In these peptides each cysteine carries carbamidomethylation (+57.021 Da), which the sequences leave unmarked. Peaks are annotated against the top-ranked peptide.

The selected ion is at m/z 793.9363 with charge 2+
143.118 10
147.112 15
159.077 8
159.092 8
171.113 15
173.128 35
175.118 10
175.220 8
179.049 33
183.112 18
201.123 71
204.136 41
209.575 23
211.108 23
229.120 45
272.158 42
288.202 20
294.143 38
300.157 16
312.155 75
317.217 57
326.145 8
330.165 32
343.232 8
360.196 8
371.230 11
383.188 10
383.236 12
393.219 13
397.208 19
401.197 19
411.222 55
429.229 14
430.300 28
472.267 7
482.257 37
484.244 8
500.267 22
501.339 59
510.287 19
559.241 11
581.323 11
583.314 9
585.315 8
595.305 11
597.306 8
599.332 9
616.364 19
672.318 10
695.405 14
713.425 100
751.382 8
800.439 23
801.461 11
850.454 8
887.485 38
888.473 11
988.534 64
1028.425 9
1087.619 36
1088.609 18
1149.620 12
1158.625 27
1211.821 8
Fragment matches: 147.11: y1 | 204.14: y2 | 317.22: y3 | 430.30: y4 | 501.34: y5 | 616.36: y6 | 713.43: y7 | 800.44: y8 | 887.49: y9 | 988.53: y10 | 1087.62: y11 | 1158.63: y12 | 229.12: b2 | 330.17: b3 | 429.23: b4 | 500.27: b5 | 599.33: b6 | 211.11: b2-H2O | 312.16: b3-H2O | 411.22: b4-H2O | 482.26: b5-H2O | 581.32: b6-H2O | 201.12: a2 | 143.12: internal-VA-CO | 171.11: internal-VA | 272.16: internal-TVA | 300.16: internal-N[Deamidated]AI | 371.23: internal-VTVA | 397.21: internal-PN[Deamidated]AI | 510.29: internal-PN[Deamidated]AIL
Possible identities:
1) EVTVAVTSSPN[Deamidated]AILGK (99%)
Modified residues: deamidation on N11
Theoretical neutral mass: 1585.8563 Da
Error: +1.1 ppm
Intensity explained: 70%
Bond coverage: 14 of 15
Protein: Protein-glutamine gamma-glutamyltransferase 4 (TGM4, P49221)
Measured neutral mass: 1585.858 Da

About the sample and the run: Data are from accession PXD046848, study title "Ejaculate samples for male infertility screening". Sampled organism(s): Homo sapiens. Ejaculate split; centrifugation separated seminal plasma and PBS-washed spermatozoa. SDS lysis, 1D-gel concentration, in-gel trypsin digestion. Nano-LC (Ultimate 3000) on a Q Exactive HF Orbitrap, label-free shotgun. Conditions of this sample: material: seminal plasma; clinical group: healthy normozoospermic fertile. Cleaved with trypsin. Instrument: Q Exactive HF.